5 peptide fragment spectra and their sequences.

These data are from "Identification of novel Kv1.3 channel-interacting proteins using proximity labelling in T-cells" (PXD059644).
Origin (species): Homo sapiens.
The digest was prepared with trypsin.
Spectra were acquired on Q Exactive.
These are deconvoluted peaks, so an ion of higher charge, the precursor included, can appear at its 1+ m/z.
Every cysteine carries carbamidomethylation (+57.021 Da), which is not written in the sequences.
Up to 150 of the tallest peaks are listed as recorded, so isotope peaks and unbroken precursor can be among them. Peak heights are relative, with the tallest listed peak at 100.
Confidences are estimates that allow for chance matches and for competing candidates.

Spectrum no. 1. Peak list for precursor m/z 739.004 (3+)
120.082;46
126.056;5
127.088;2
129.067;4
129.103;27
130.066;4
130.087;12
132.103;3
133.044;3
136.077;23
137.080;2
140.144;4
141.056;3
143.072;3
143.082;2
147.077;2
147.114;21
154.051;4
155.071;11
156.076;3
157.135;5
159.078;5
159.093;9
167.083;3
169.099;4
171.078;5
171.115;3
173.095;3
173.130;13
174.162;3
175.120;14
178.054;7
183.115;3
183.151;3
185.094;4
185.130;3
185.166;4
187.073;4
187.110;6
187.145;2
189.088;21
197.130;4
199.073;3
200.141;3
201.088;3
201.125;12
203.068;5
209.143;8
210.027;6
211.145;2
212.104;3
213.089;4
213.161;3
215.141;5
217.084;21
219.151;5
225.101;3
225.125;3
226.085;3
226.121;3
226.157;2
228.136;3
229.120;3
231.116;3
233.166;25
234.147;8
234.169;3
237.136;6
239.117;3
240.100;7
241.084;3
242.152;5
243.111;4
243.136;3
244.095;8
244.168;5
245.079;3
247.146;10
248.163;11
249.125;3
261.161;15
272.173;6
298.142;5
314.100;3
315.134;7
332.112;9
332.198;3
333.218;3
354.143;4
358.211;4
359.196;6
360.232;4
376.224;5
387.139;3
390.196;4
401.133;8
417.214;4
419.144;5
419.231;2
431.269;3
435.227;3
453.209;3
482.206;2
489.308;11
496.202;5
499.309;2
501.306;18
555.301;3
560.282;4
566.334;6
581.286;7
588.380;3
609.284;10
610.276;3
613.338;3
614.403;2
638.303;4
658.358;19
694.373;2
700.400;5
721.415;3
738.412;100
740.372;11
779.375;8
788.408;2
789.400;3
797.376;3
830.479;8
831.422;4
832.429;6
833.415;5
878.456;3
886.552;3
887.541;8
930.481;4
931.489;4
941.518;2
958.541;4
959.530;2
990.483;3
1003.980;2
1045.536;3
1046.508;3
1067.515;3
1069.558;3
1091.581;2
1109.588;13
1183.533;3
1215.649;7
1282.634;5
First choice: SEDSIADQMEPTCHLPAVSK
Confidence: 0.90
Formula: C91H147N25O35S2 | Bonds covered: 9 of 19 | Order taken from the database: S1-E2, I5-E10, P11-C13, H14-L15, P16-A17
Assigned peaks:
y1	147.114
y2	234.147
y3	333.218
y5	501.306
y7 2+	376.224
y10	1109.588
y10 2+	555.301
b2	217.084
b3	332.112
b4	419.144
y1-H2O	129.103
y1-NH3	130.087
y5-H2O 2+	242.152
y10-H2O	1091.581
b2-H2O	199.073
b3-H2O	314.100
b4-H2O	401.133
a2	189.088
internal ADQ	315.134
internal PTCH	496.202
internal PTCHL	609.284
Imm-C(cam)	133.044

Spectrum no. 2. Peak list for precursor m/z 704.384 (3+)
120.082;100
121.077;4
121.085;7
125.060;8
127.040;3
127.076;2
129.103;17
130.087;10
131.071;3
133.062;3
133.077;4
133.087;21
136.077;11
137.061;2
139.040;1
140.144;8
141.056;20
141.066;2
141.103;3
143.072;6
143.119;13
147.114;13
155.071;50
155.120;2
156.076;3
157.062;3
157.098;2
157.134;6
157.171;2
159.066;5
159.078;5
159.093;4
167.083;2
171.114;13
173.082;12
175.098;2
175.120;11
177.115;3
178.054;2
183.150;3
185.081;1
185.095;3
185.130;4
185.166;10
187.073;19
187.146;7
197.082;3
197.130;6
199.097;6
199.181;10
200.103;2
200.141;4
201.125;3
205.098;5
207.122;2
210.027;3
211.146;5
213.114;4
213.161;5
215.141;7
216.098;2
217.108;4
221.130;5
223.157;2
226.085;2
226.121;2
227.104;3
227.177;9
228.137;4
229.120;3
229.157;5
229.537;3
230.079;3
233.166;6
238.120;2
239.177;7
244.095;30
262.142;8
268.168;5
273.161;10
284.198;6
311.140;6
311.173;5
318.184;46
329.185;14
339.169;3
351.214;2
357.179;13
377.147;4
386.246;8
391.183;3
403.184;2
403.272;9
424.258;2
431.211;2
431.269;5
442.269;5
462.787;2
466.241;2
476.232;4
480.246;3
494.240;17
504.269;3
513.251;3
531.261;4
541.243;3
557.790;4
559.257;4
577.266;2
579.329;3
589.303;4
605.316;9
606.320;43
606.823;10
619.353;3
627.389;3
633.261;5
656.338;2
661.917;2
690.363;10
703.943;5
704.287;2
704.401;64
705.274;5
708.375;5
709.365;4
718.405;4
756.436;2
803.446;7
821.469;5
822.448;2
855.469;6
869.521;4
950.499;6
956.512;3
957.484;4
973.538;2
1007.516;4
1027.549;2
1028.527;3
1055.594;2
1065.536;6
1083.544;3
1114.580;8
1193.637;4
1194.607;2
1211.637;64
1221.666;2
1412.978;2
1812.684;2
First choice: LGFLLGEGIPSATHITIEDK
Confidence: 0.99
Formula: C96H155N23O30 | Bonds covered: 14 of 19 | Order taken from the database: L1-G2, L5-I9
Assigned peaks:
y1	147.114
y2	262.142
y3	391.183
y4	504.269
y5	605.316
y6	718.405
y7	855.469
y8	956.512
y9	1027.549
y10	1114.580
y10 2+	557.790
y11	1211.637
y11 2+	606.320
b2	171.114
b3	318.184
b4	431.269
y1-H2O	129.103
y1-NH3	130.087
y11-H2O	1193.637
y11-NH3	1194.607
a2	143.119
a4	403.272
internal GEG-H2O	226.085
internal GEG	244.095
internal GIP	268.168
internal LLG	284.198
internal LGEG	357.179
internal PSATH	494.240
Imm-F	120.082
Imm-F M+1	121.085
y11 2+ M+1	606.823

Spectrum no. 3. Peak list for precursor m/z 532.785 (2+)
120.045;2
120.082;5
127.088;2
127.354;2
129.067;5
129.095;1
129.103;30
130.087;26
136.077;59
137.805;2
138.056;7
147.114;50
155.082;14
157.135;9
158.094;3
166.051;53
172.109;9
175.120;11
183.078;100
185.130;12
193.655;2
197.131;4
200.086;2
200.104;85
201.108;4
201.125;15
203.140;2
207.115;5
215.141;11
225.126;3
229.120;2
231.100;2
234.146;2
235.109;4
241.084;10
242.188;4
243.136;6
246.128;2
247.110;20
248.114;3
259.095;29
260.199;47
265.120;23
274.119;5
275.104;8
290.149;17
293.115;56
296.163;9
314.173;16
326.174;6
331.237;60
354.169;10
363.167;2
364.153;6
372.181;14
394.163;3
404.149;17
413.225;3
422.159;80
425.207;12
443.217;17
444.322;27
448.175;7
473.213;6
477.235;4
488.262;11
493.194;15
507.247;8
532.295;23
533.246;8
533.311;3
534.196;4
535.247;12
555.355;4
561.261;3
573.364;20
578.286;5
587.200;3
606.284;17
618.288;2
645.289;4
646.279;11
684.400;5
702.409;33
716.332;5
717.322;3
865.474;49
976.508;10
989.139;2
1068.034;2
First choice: AQYEEIALK
Confidence: 0.99
Formula: C48H77N11O16 | Bonds covered: 7 of 8 | Order taken from the database: A1-Q2
Assigned peaks:
y1	147.114
y2	260.199
y3	331.237
y4	444.322
y5	573.364
y6	702.409
y7	865.474
b2	200.104
b3	363.167
y1-H2O	129.103
y1-NH3	130.087
y2-H2O	242.188
y5-H2O	555.355
y6-H2O	684.400
y8-NH3	976.508
y8-H2O 2+	488.262
b2-NH3	183.078
b6-H2O	716.332
a2	172.109
internal IA-CO	157.135
internal IA	185.130
internal EI-CO	215.141
internal EI-H2O	225.126
internal EE-CO	231.100
internal EE-H2O	241.084
internal EI	243.136
internal EE	259.095
internal YE-CO	265.120
internal YE-H2O	275.104
internal YE	293.115
internal EIA-H2O	296.163
internal EIA	314.173
internal EEI-H2O	354.169
internal EEI	372.181
internal YEE-H2O	404.149
internal YEE	422.159
internal EEIA	443.217
internal YEEI	535.247
Imm-Y	136.077
b2 M+1	201.108

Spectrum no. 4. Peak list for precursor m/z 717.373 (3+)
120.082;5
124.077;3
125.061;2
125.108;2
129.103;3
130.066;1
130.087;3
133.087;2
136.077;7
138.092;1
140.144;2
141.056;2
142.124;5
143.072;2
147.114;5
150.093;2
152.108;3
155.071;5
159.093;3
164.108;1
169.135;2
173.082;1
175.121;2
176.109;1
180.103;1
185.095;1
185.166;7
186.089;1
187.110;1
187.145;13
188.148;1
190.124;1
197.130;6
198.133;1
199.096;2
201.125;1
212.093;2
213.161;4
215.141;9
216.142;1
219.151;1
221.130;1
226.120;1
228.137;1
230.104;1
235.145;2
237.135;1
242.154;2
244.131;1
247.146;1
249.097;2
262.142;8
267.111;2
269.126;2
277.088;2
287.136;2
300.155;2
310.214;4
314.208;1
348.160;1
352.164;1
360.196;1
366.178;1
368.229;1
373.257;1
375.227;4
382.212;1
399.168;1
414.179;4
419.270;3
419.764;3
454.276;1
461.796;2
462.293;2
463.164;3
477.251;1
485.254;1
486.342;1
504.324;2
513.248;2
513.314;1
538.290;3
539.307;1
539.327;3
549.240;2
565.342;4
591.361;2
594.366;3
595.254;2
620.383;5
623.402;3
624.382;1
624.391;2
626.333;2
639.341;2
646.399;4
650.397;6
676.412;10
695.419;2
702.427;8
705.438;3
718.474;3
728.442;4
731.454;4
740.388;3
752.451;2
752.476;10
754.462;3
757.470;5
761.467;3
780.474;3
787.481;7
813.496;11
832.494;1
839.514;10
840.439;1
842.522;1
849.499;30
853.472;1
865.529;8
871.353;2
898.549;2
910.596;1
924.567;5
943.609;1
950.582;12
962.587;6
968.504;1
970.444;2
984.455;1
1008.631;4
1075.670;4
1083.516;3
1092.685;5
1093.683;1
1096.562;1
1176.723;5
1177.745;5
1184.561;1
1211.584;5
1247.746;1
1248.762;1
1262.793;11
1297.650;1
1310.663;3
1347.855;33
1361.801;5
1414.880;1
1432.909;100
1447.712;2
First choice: LTLVFEHVDQDLTTYLDK
Confidence: 0.99
Formula: C98H152N22O32 | Bonds covered: 13 of 17 | Order taken from the database: L1-T2, L3-E6
Assigned peaks:
y1	147.114
y2	262.142
y3	375.227
y4	538.290
y5	639.341
y6	740.388
y7	853.472
y8	968.504
y9	1096.562
y10	1211.584
y11	1310.663
y12	1447.712
b2	215.141
b11	1297.650
y1-H2O	129.103
y1-NH3	130.087
y2-H2O	244.131
b2-H2O	197.130
b3-H2O	310.214
a2	187.145
Imm-F	120.082
Imm-Y	136.077
a2 M+1	188.148
b2-H2O M+1	198.133
b2 M+1	216.142

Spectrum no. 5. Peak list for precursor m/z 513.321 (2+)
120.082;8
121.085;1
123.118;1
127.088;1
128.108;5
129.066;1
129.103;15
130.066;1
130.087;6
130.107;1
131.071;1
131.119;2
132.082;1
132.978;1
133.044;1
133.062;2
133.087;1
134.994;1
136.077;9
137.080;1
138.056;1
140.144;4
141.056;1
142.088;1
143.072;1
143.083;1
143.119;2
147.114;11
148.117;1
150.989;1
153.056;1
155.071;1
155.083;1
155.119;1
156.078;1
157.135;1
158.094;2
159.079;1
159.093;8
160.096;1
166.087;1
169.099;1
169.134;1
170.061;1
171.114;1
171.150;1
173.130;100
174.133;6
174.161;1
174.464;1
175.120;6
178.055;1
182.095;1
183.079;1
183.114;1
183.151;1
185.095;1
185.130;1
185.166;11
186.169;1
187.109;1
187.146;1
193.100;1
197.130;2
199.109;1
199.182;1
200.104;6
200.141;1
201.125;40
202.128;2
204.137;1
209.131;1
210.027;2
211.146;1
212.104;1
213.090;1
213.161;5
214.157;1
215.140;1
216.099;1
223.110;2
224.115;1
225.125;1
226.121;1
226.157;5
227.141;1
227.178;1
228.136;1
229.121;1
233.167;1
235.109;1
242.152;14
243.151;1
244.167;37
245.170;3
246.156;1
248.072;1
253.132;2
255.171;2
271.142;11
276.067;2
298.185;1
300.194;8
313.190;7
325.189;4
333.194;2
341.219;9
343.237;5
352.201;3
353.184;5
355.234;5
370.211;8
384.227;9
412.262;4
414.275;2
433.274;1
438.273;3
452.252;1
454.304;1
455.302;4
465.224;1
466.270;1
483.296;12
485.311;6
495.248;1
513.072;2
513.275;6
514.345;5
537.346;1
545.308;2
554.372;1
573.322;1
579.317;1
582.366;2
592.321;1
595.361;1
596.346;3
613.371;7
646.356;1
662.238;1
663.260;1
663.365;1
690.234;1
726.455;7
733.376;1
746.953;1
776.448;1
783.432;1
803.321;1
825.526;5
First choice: SIVLQAAVPK
Confidence: 0.99
Formula: C47H84N12O13 | Bonds covered: 8 of 9 | Order taken from the database: S1-I2
Assigned peaks:
y1	147.114
y2	244.167
y3	343.237
y4	414.275
y5	485.311
y6	613.371
y7	726.455
y8	825.526
b2	201.125
b3	300.194
y1-H2O	129.103
y1-NH3	130.087
y2-H2O	226.157
y2-NH3	227.141
y6-NH3	596.346
b2-H2O	183.114
a2	173.130
internal AA	143.083
internal AV-CO	143.119
internal VP-CO	169.134
internal AV	171.114
internal IV-CO	185.166
internal VP	197.130
internal QA	200.104
internal IV	213.161
internal LQ-CO	214.157
internal LQ	242.152
internal QAA	271.142
internal LQA	313.190
internal VLQ	341.219
internal QAAV	370.211
internal LQAA	384.227
internal IVLQ	454.304
y1-H2O M+1	130.107
y1 M+1	148.117
a2 M+1	174.133
internal IV-CO M+1	186.169
b2 M+1	202.128
y2 M+1	245.170